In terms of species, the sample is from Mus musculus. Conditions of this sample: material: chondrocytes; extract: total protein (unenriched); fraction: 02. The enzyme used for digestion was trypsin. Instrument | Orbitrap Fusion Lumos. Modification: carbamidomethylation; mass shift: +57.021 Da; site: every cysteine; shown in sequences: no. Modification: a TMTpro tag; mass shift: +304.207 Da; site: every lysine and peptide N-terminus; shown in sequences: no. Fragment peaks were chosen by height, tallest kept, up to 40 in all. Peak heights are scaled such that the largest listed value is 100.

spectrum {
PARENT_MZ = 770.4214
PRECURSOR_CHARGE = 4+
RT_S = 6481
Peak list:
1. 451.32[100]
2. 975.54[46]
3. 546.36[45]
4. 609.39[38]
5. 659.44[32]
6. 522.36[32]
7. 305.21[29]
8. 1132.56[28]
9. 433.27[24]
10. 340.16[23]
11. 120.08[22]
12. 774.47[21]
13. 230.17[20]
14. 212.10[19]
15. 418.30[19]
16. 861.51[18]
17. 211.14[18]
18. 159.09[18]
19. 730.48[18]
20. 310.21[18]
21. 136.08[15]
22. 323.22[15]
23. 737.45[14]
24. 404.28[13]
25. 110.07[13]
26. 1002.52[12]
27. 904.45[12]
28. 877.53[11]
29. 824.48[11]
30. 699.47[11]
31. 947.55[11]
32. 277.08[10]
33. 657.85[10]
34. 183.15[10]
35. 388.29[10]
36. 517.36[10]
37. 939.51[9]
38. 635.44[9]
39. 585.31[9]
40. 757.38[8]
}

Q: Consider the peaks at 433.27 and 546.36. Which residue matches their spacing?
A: A gap of 113.09 fits leucine or isoleucine (L/I), residue mass 113.08.

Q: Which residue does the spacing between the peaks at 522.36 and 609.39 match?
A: The distance between the peaks is 87.03, which fits the residue mass of serine (S), 87.03.

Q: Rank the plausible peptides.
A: QLIDSNPNQPLVILEM[Oxidation]ESGASAK (confidence 99%)

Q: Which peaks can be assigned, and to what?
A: PL-CO internal = 183.15 | PL internal = 211.14 | NP internal = 212.10 | EM[Oxidation] internal = 277.08 | cleaved tag = 305.21 | PLV internal = 310.21 | PNQ internal = 340.16 | b1 = 433.27 | y1 = 451.32 | y2 = 522.36 | b2 = 546.36 | y3 = 609.39 | b3 = 659.44 | y5 = 737.45 | b4 = 774.47 | y6 = 824.48 | a6 = 947.55 | b6 = 975.54

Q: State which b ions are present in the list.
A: b1, b2, b3, b4 and b6.

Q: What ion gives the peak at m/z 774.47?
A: m/z 774.47 = b4; the first 4 residues (QLID), charge 1+.

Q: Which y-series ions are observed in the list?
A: y1, y2, y3, y5 and y6.

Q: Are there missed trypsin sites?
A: No, none.